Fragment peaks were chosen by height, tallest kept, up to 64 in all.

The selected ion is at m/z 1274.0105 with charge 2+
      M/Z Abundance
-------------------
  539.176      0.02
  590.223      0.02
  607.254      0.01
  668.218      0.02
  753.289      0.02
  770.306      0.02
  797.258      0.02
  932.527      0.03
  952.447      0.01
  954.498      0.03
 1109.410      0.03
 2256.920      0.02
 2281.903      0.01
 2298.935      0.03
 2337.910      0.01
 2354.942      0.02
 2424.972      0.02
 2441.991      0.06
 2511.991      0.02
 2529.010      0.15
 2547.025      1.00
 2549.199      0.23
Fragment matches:
y5: 539.176
y6: 668.218
y7: 797.258
y10: 1109.410
b4: 607.254
b5: 770.306
b18: 2354.942
b19: 2441.991
b4-17: 590.223
b5-17: 753.289
b18-17: 2337.910
b19-17: 2424.972
p: 2547.025
Proposed peptides:
1. QYWEYQFQHQPSQEEC[Carbamidomethyl]EGSS (confidence 0.90)
Modifications: carbamidomethylation on C16
Monoisotopic mass: 2546.0081 Da
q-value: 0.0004
Protein: Vitronectin (VTN, P04004)
Location: 278-297
Neutral mass: 2546.006 Da

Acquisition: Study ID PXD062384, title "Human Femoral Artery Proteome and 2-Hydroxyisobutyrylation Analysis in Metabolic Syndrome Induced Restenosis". Sample: Homo sapiens. Proteins were cut into peptides with trypsin. Spectra were acquired on timsTOF Pro. Where isotope peaks gave a fragment's charge, it was converted to its singly charged m/z.